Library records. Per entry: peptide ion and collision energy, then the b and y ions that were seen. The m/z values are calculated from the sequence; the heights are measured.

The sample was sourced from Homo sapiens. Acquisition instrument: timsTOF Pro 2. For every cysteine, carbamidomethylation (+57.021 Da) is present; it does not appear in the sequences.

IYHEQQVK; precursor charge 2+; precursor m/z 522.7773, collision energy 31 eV
246.1812	527	y2
277.1547	368	b2
374.2398	389	y3
414.2136	423	b3
502.2984	270	y4
543.2562	208	b4
631.3409	999	y5
671.3148	208	b5
768.3999	389	y6
799.3734	201	b6
931.4632	76	y7

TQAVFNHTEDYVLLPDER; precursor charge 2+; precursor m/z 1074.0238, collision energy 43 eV
304.1616	836	y2
419.1885	418	y3
516.2413	763	y4
547.2875	708	b5
629.3253	854	y5
661.3304	236	b6
742.4094	999	y6
1004.5411	200	y8
1143.5065	472	b10

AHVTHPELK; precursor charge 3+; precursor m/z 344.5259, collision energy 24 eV
209.1033	756	b2
243.6497	756	y4²⁺
260.1969	554	y2
308.1717	985	b3
312.1792	446	y5²⁺
322.1692	607	b6²⁺
362.7030	999	y6²⁺
389.2395	472	y3
409.2194	351	b4
486.2922	338	y4
546.2783	364	b5
623.3511	135	y5

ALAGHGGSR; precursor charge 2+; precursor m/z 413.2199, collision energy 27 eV
319.1725	310	y3
376.1939	619	y4
450.2459	170	b5
513.2528	465	y5
570.2743	953	y6
641.3114	999	y7
651.3209	271	b8
754.3954	85	y8

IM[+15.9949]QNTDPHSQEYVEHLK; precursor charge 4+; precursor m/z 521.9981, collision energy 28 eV
260.1969	67	y2
261.1267	212	b2
263.6528	166	y4²⁺
313.1870	238	y5²⁺
389.1853	409	b3
397.2558	357	y3
477.2109	197	b8²⁺
503.2282	202	b4
526.2984	393	y4
584.7562	326	b10²⁺
604.2759	114	b5
625.3668	999	y5
635.3148	274	y10²⁺
649.2775	269	b11²⁺
683.8411	699	y11²⁺
719.3029	300	b6
741.3546	388	y12²⁺
788.4301	186	y6
791.8784	166	y13²⁺
848.8999	264	y14²⁺
913.3941	124	b15²⁺
917.4727	124	y7
1040.4465	176	b9
1045.5312	62	y8

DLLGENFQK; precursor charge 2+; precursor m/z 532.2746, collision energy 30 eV
229.1183	153	b2
275.1714	130	y2
422.2398	33	y3
536.2827	216	y4
665.3253	130	y5
722.3468	999	y6
835.4308	466	y7

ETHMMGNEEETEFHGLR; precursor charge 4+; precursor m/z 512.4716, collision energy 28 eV
231.0975	143	b2
250.1021	123	b4²⁺
288.2030	128	y2
315.1795	359	y5²⁺
345.2245	999	y3
368.1565	271	b3
379.7008	241	y6²⁺
401.1545	256	b7²⁺
430.2247	876	y7²⁺
482.2834	579	y4
494.7460	287	y8²⁺
499.1970	287	b4
559.2673	522	y9²⁺
594.7184	271	b10²⁺
623.7886	282	y10²⁺
629.3518	261	y5
630.2374	205	b5
687.2589	266	b6
758.3944	292	y6
783.2978	184	b13²⁺
801.3018	128	b7
859.4421	210	y7
930.3444	241	b8
1117.5272	230	y9

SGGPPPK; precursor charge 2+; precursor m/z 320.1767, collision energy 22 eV
244.1656	348	y2
299.1350	247	b4
341.2183	495	y3
396.1878	312	b5
438.2711	192	y4
495.2926	266	y5
552.3140	999	y6

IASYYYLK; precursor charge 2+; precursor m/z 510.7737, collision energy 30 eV
260.1969	73	y2
272.1605	180	b3
423.2602	706	y3
586.3235	460	y4
598.2872	80	b5
749.3868	166	y5
761.3505	67	b6
836.4189	999	y6
907.4560	559	y7